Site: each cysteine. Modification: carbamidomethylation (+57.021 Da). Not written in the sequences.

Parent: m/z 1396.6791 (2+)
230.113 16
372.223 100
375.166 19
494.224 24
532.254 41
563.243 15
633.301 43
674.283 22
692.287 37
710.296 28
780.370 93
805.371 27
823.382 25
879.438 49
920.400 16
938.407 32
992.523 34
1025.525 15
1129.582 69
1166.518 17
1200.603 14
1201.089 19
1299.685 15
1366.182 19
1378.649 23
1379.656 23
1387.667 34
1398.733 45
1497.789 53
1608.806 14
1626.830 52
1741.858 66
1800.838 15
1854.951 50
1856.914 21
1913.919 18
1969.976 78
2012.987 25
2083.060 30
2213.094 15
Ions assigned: 372.223 y4, 532.254 y5 +C, 633.301 y6 +T, 780.370 y7 +F, 879.438 y8 +V, 992.523 y9 +L, 1129.582 y10 +H, 1299.685 y12 +GI, 1497.789 y14 +TP, 1626.830 y15 +E, 1741.858 y16 +D, 1854.951 y17 +L, 1969.976 y18 +D, 2083.060 y19 +I, 494.224 b4, 710.296 b6 +SE, 823.382 b7 +I, 938.407 b8 +D, 1166.518 b10 +LD, 1800.838 b16, 1913.919 b17 +L, 2012.987 b18 +V, 1608.806 y15-H2O, 375.166 b3-H2O, 563.243 b5-H2O, 692.287 b6-H2O, 805.371 b7-H2O, 920.400 b8-H2O, 1387.667 prec-H2O^2, 230.113 TQ internal
Call: YTQTSEIDLDETPGIHLVFTCPAGK, firm
Molecular formula: C123H190N30O42S; Precursor error: +2.2 ppm; Intensity explained: 84%; Bond coverage: 15 of 24; From protein: Apolipophorins (100120378, A0A7M7G5E8); Position in protein: 1873-1897; Taxon: Nasonia vitripennis

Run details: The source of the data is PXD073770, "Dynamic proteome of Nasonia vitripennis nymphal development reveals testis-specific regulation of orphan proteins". The sample was obtained from Nasonia vitripennis. Digestion was done with trypsin. The peptides were measured on Q Exactive HF.